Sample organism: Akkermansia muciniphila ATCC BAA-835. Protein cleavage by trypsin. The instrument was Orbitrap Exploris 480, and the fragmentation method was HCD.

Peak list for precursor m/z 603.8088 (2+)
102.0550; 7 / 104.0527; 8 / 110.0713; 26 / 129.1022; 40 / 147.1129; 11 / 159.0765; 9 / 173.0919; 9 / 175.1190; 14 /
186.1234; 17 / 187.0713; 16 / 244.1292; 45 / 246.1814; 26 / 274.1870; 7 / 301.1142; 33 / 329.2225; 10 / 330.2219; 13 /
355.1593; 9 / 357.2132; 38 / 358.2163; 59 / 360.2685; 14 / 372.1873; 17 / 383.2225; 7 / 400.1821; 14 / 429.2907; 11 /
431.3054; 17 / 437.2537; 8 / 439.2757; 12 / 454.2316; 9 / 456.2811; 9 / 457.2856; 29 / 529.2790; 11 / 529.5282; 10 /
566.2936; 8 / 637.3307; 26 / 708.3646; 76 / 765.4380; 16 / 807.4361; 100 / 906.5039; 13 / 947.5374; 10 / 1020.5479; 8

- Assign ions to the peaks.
  y(1) +R	175.1190
y(3) +VY	437.2537
y(4) +E	566.2936
y(5) +A	637.3307
y(6) +A	708.3646
y(7) +V	807.4361
y(8) +V	906.5039
y(9) +N	1020.5479
b(2) +GE	187.0713
b(3) +N	301.1142
b(4) +V	400.1821
a(2)	159.0765
a(4)	372.1873
immonium E	102.0550

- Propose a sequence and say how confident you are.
  GENVVAAEVYR
Estimated probability: 99%